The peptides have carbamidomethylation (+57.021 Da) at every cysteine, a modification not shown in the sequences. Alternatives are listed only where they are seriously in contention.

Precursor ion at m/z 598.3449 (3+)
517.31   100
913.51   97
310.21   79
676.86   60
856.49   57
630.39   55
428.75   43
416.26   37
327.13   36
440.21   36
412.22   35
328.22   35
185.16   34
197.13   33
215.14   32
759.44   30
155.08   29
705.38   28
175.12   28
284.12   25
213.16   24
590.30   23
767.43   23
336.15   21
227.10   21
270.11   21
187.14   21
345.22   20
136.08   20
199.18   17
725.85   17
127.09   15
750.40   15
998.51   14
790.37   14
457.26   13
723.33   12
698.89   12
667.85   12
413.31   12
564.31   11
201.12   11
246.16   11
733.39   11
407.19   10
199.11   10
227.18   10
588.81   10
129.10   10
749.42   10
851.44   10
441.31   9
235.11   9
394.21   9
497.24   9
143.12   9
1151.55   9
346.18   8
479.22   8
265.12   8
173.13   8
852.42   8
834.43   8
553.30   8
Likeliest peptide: not identified

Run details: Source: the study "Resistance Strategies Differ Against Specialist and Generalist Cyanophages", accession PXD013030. Sample conditions: organism: Synechococcus; treatment: cyanophage infection. The peptides come from proteins digested with trypsin. Recorded with HCD fragmentation (instrument: Q Exactive).